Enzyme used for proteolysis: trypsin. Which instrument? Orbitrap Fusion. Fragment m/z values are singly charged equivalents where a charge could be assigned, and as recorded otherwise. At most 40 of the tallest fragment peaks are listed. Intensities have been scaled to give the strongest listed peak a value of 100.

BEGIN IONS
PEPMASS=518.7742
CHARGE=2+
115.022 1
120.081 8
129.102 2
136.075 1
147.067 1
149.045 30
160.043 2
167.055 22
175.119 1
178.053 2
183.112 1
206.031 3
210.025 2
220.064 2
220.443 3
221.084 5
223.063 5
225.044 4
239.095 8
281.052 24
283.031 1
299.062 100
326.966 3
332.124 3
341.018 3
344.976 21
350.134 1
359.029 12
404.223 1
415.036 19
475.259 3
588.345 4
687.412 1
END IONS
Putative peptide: DSFVIASAAR
How sure: fairly confident
Chemical formula: C45H73N13O15
Cleavages seen: 5 of 9
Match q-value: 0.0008
Residues whose order the peaks leave open: D1-F3, S7-A9
Annotated peaks:
120.081,immonium F
588.345,y6
475.259,y5
332.124,b3-H2O
404.223,y4
687.412,y7
350.134,b3
175.119,y1